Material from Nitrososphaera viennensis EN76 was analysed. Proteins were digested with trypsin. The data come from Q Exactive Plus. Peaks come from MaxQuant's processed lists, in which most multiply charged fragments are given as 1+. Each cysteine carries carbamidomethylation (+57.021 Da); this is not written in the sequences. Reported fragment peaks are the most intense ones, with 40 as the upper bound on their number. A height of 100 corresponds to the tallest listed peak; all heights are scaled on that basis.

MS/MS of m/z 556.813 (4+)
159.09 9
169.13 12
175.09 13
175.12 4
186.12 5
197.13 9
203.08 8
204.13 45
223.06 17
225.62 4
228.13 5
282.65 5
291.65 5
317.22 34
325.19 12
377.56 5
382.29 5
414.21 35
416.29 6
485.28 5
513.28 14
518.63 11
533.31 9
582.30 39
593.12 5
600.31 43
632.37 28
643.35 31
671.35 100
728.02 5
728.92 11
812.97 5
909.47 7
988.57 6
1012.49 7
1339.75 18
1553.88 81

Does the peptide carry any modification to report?
No reportable modification.

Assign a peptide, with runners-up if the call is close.
ERQVSAPVQQLKDISEVLGK, 99%

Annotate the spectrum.
- 169.13: int(PV-28)
- 186.12: y2-18
- 197.13: int(PV)
- 204.13: y2
- 228.13: int(QV)
- 291.65: b5-18^2
- 317.22: y3
- 325.19: int(PVQ)
- 414.21: b3
- 416.29: y4
- 485.28: a4
- 513.28: b4
- 518.63: y14^3
- 582.30: b5-18
- 600.31: b5
- 643.35: a6
- 671.35: b6
- 728.92: y13^2
- 812.97: y15^2
- 988.57: y9
- 1339.75: y12-18
- 1553.88: y14

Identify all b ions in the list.
b3, b4, b5 and b6.